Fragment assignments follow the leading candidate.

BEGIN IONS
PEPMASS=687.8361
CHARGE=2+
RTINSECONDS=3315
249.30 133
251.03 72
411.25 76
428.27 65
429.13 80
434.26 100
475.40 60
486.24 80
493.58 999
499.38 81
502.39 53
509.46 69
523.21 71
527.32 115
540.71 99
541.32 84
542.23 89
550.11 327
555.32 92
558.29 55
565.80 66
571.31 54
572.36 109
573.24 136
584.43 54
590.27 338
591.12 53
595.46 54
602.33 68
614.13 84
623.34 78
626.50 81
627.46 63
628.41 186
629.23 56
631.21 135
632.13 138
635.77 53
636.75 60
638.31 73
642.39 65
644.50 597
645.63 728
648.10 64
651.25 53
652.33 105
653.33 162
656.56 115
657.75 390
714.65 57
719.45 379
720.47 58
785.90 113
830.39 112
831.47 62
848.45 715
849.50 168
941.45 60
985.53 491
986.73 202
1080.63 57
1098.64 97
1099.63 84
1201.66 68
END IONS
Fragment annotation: 434.26 -> y4 | 590.27 -> y6 +GV | 719.45 -> y7 +E | 848.45 -> y8 +E | 985.53 -> y9 +H | 493.58 -> y9 2+ | 1098.64 -> y10 +L | 550.11 -> y10 2+ | 527.32 -> b4 | 656.56 -> b5 +E | 941.45 -> b8 +EGV | 572.36 -> y6-H2O | 573.24 -> y6-NH3 | 830.39 -> y8-H2O | 1080.63 -> y10-H2O | 509.46 -> b4-H2O | 638.31 -> b5-H2O | 249.30 -> a2 | 499.38 -> a4 | 628.41 -> a5 | 591.12 -> y6 isotope | 720.47 -> y7 isotope | 849.50 -> y8 isotope | 986.73 -> y9 isotope | 1099.63 -> y10 isotope
Match: IYLHEEGVSGDR
Reliability: 0.99
Monoisotopic mass: 1373.6575 Da
Bonds covered: 6 of 11

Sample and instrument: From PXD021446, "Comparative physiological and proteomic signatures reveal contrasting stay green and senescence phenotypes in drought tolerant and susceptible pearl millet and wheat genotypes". Species listed for the study: Triticum aestivum and [Pennisetum] glaucum subsp. monodii. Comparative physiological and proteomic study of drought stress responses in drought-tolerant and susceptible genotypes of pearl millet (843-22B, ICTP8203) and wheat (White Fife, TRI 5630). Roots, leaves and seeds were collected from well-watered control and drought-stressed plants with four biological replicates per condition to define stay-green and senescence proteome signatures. Protease used: trypsin. Instrument: LTQ Orbitrap Elite; fragmentation: CID. Fragment m/z values are accurate only to about 0.5.